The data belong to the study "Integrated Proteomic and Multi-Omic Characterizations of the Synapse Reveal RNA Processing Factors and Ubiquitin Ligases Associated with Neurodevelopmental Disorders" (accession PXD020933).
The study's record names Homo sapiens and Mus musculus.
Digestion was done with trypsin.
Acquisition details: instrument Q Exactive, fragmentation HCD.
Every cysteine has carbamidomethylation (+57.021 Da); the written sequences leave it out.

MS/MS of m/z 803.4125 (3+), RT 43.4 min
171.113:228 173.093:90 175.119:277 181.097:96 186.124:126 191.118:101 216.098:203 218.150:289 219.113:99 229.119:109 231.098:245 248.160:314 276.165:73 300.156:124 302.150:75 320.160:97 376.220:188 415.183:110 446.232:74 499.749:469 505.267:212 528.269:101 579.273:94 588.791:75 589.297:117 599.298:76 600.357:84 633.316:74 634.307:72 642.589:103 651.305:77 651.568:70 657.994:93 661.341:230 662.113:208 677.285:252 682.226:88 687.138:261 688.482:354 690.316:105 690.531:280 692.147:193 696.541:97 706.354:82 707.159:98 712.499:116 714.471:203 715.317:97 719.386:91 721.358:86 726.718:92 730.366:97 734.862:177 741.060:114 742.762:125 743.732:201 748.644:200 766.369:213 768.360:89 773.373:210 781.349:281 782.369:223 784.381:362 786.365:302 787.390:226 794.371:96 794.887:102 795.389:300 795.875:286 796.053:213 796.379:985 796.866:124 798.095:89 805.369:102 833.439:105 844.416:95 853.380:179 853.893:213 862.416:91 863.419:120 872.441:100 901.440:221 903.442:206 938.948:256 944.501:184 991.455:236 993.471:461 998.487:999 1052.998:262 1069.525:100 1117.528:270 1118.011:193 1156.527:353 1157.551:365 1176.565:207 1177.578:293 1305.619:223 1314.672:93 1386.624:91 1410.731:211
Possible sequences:
1. LDLGSGGRAPVGTGTAPGGGPGSGVDAK [90%]
Modified residues: none
Monoisotopic mass: 2407.2092 Da
Error: +2.7 ppm
Backbone bonds with an ion: 9 of 27
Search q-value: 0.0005
Protein match: Serine/threonine-protein kinase LMTK3 (LMTK3, Q96Q04)
Position in protein: 1107-1134
Interpreted peaks: y2 at 218.150, b2 at 229.119, y12^2 at 499.749, y7 at 633.316, b15-18^2 at 661.341, y8 at 730.366, y9 at 787.390, y10 at 844.416, y11 at 901.440, y12 at 998.487, y13 at 1069.525, b16 at 1410.731
Probably mixed in: FATEYCNTIEGTAK, 2+, precursor 802.87. Ions: b2 at 219.113, b3 at 320.160, y4 at 376.220, y8 at 833.439, y9 at 993.471, y10 at 1156.527, y12 at 1386.624